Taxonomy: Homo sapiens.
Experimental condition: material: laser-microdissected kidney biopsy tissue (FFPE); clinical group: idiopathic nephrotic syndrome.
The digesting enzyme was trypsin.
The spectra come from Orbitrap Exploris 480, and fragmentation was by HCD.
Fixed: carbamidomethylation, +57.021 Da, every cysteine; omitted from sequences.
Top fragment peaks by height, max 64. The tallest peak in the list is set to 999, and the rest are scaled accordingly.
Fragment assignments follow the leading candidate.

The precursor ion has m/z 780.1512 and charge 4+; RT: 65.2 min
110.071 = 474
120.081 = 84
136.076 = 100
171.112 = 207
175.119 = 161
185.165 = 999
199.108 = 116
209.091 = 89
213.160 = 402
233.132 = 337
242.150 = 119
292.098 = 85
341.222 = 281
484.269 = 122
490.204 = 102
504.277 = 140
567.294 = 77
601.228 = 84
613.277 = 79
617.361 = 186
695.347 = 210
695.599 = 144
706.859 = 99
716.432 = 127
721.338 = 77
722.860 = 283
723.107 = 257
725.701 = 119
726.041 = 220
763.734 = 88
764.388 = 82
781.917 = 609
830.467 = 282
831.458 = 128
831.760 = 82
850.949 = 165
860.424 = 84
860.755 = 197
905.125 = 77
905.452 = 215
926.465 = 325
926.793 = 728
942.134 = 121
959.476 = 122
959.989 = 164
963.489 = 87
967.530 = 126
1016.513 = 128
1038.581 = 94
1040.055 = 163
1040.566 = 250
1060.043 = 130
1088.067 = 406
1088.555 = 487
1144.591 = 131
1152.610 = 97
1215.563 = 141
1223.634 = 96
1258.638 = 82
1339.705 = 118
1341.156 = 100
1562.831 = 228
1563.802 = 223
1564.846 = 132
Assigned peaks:
mz,ion
185.165,a2
926.793,y26+++ M+1
781.917,y14++
110.071,imm. H
1088.067,y20++
213.160,b2
926.465,y26+++
830.467,y7
341.222,b3
1562.831,y14
726.041,y20+++ M+1
905.452,b26+++ M+1
171.112,int. IG
860.755,y24+++ M+1
617.361,y5
175.119,y1
504.277,y4
1144.591,y21++
716.432,y6
967.530,y8
959.476,y17++
484.269,y8++
725.701,y20+++
242.150,int. IQ
199.108,int. PT
1152.610,y10
1223.634,y11
1038.581,y9
292.098,int. SGM(+15.99)
860.424,y24+++
905.125,b26+++
567.294,y15+++
First choice: VIQPTSGM(+15.99)IGSLSMHPELANAHNVIVTER (almost certain)
Formula: C133H221N39O43S2; Precursor error: +0.3 ppm; Cleavages seen: 18 of 28; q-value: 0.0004; Protein's organism: Homo sapiens; Precursor neutral mass: 3116.576 Da; Order not shown by the fragments: V1-I2, P4-T5, S6-M8, G10-L12, S13-M14, P16-L18, T27-E28